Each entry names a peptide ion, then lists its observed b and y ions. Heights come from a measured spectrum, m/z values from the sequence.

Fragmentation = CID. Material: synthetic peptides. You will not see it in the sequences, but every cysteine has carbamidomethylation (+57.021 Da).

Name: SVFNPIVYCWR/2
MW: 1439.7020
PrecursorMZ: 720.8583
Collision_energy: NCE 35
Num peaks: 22
334.176 4 b3
361.198 7 y2
392.184 1 y5(2+)
448.219 14 b4
497.252 23 y7(2+)
521.229 28 y3
545.272 4 b5
554.274 17 y8(2+)
627.808 57 y9(2+)
658.356 10 b6
677.342 4 y10(2+)
684.292 73 y4
757.424 22 b7
783.361 29 y5
896.445 9 y6
920.488 11 b8
993.497 100 y7
1080.518 4 b9
1107.540 20 y8
1254.609 10 y9
1266.598 3 b10
1353.677 1 y10

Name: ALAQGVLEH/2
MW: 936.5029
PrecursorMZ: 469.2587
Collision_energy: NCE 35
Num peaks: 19
156.077 6 y1
185.128 40 b2
249.140 2 y4(2+)
256.166 17 b3
285.119 6 y2
341.680 6 y6(2+)
377.198 61 y7(2+)
384.224 17 b4
398.203 28 y3
433.740 9 y8(2+)
441.246 7 b5
497.272 9 y4
540.314 14 b6
554.293 73 y5
653.398 4 b7
682.352 26 y6
753.389 100 y7
782.441 4 b8
866.473 1 y8

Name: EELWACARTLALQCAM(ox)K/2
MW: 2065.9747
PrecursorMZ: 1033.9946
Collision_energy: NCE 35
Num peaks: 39
294.148 2 y2
365.185 3 y3
372.177 2 b3
525.216 12 y4
526.267 4 y9(2+)
558.256 3 b4
559.258 2 b9(2+)
604.318 2 y10(2+)
629.293 6 b5
651.319 2 b11(2+)
653.275 13 y5
755.370 10 y13(2+)
766.359 15 y6
771.890 7 b13(2+)
789.324 11 b6
837.396 17 y7
848.410 18 y14(2+)
851.906 6 b14(2+)
860.361 6 b7
887.424 12 b15(2+)
904.952 23 y15(2+)
950.480 11 y8
960.942 28 b16(2+)
969.473 98 y16(2+)
1016.462 100 b8
1117.510 9 b9
1207.629 5 y10
1230.594 30 b10
1278.666 6 y11
1301.631 31 b11
1414.715 54 b12
1438.696 13 y12
1509.733 7 y13
1542.773 38 b13
1695.813 2 y14
1702.804 10 b14
1773.841 22 b15
1920.876 2 b16
1937.939 2 y16

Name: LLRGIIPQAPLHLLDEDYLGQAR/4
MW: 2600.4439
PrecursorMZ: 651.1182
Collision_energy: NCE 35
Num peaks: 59
216.122 1 y4(2+)
227.175 3 b2
246.156 3 y2
272.664 7 y5(2+)
277.195 2 b5(2+)
354.195 3 y6(2+)
374.215 6 y3
382.263 2 b7(2+)
383.277 2 b3
431.236 100 y4
437.275 2 b12(3+)
440.298 1 b4
446.292 5 b8(2+)
474.970 3 b13(3+)
476.230 3 y8(2+)
481.811 9 b9(2+)
530.337 2 b10(2+)
544.320 31 y5
547.286 3 y14(3+)
553.382 3 b5
590.286 5 y10(2+)
594.021 26 b16(3+)
613.651 3 y16(3+)
632.363 53 b17(3+)
646.002 1 y17(3+)
655.409 1 b12(2+)
666.466 16 b6
683.697 3 y18(3+)
686.718 40 b18(3+)
707.383 6 y6
711.951 3 b13(2+)
721.392 2 y19(3+)
724.412 37 b19(3+)
740.399 3 y20(3+)
743.419 11 b20(3+)
763.519 2 b7
768.493 6 b14(2+)
792.432 3 y21(3+)
809.785 6 b22(3+)
820.426 15 y14(2+)
822.410 2 y7
826.006 8 b15(2+)
855.944 11 y15(2+)
890.528 12 b16(2+)
891.577 3 b8
948.041 76 b17(2+)
951.453 2 y8
962.615 3 b9
968.500 7 y17(2+)
1025.042 1 y18(2+)
1029.573 93 b18(2+)
1059.667 2 b10
1066.480 2 y9
1110.095 1 y20(2+)
1114.625 1 b20(2+)
1172.751 1 b11
1179.564 1 y10
1188.145 1 y21(2+)
1244.687 1 y22(2+)

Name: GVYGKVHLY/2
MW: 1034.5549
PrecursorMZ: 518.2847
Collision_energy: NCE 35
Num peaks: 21
157.097 3 b2
182.081 15 y1
253.142 1 b5(2+)
295.165 16 y2
320.160 4 b3
330.197 1 y5(2+)
358.708 3 y6(2+)
371.206 33 b7(2+)
377.182 2 b4
427.748 80 b8(2+)
432.224 7 y3
440.240 100 y7(2+)
489.774 3 y8(2+)
505.277 2 b5
531.293 4 y4
604.345 4 b6
659.388 4 y5
716.409 27 y6
741.404 40 b7
854.488 6 b8
879.472 30 y7

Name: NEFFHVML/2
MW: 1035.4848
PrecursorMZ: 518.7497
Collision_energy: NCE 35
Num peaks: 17
244.093 35 b2
250.138 1 y4(2+)
263.142 8 y2
338.148 1 b5(2+)
362.211 2 y3
391.161 24 b3
397.207 4 y6(2+)
453.202 47 b7(2+)
461.728 5 y7(2+)
499.270 12 y4
538.230 3 b4
646.338 33 y5
675.289 5 b5
774.357 19 b6
793.407 100 y6
905.397 45 b7
922.449 2 y7

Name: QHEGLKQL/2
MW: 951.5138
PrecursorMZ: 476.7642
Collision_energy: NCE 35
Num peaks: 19
251.173 10 y4(2+)
260.160 41 y2
266.125 16 b2
279.684 5 y5(2+)
283.140 1 b5(2+)
344.205 6 y6(2+)
347.188 24 b6(2+)
388.255 100 y3
395.167 26 b3
411.217 36 b7(2+)
412.735 38 y7(2+)
452.189 10 b4
501.340 9 y4
558.361 56 y5
565.273 34 b5
687.404 56 y6
693.368 44 b6
821.426 4 b7
824.462 7 y7

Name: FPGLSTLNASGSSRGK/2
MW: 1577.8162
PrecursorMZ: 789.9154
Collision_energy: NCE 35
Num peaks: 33
245.128 2 b2
302.150 8 b3
360.235 1 y3
375.199 3 y8(2+)
415.234 14 b4
447.267 13 y4
502.266 5 b5
534.299 3 y5
539.286 4 y11(2+)
591.321 20 y6
603.314 7 b6
667.855 35 y14(2+)
678.353 40 y7
688.352 16 b14(2+)
716.381 100 y15(2+)
716.398 100 b7
716.863 100 b15(2+)
749.390 22 y8
830.441 9 b8
863.433 45 y9
901.478 8 b9
976.517 19 y10
988.510 7 b10
1045.531 3 b11
1077.565 25 y11
1132.563 1 b12
1164.597 44 y12
1219.595 3 b13
1277.681 4 y13
1334.702 10 y14
1375.696 1 b14
1431.755 2 y15
1432.718 7 b15

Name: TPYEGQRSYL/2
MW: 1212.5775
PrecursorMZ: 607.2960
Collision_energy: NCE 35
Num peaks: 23
199.108 5 b2
295.165 6 y2
362.171 15 b3
362.193 15 y6(2+)
382.197 2 y3
416.701 4 b7(2+)
426.714 1 y7(2+)
460.217 14 b8(2+)
491.214 34 b4
508.246 44 y8(2+)
538.298 16 y4
541.749 64 b9(2+)
548.235 10 b5
556.772 98 y9(2+)
666.357 9 y5
676.294 3 b6
723.378 100 y6
832.395 9 b7
852.421 52 y7
919.427 14 b8
1015.484 39 y8
1082.490 5 b9
1112.537 3 y9

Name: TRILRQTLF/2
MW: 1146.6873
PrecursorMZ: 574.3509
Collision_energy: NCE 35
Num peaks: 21
166.086 6 y1
258.156 9 b2
279.170 15 y2
320.716 10 b5(2+)
371.240 5 b3
380.218 1 y3
384.746 9 b6(2+)
389.235 2 y6(2+)
435.269 20 b7(2+)
484.324 10 b4
491.811 100 b8(2+)
508.277 6 y4
523.827 9 y8(2+)
640.425 6 b5
664.378 8 y5
768.484 1 b6
777.462 14 y6
869.532 6 b7
890.546 29 y7
982.616 10 b8
1046.647 1 y8

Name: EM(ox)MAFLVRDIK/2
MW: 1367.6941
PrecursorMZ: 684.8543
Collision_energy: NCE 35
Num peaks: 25
260.197 54 y2
277.085 4 b2
372.242 1 y6(2+)
375.224 4 y3
408.126 3 b3
445.777 1 y7(2+)
479.163 3 b4
497.746 1 b8(2+)
531.325 19 y4
546.815 6 y9(2+)
555.260 4 b9(2+)
611.802 2 b10(2+)
620.333 19 y10(2+)
626.231 3 b5
630.393 18 y5
739.315 3 b6
743.477 17 y6
838.384 3 b7
890.546 23 y7
961.583 11 y8
994.485 4 b8
1092.623 25 y9
1109.512 100 b9
1222.596 21 b10
1239.659 1 y10

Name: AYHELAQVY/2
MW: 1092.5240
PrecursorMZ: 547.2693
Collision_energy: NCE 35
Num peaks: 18
182.081 24 y1
235.108 1 b2
251.108 1 b4(2+)
281.150 20 y2
343.169 1 b6(2+)
372.167 2 b3
407.198 8 b7(2+)
409.208 5 y3
456.732 100 b8(2+)
480.245 3 y4
501.209 2 b4
593.329 1 y5
614.293 5 b5
685.330 9 b6
722.372 1 y6
813.389 41 b7
859.431 1 y7
912.457 58 b8